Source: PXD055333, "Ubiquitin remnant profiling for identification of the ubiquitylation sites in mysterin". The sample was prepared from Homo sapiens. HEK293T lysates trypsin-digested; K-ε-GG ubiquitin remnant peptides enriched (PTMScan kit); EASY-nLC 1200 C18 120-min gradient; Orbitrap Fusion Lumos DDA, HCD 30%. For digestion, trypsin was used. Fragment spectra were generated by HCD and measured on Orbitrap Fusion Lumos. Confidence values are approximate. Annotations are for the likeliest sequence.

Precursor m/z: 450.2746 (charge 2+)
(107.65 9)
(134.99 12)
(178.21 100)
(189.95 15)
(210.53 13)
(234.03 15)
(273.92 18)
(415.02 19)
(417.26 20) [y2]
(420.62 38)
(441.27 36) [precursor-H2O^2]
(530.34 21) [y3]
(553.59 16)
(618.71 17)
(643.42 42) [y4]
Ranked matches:
  ANALIK[+114.0429]R | 0.95
Modifications: a diglycine remnant of ubiquitin on K6 | Intensity explained: 30% | Protein: Mitochondrial import receptor subunit TOM70 (TOMM70, O94826) | Location: 367-373 | Organism: Homo sapiens | Neutral mass: 898.535 Da | Order taken from the database: A1-A3, K6-R7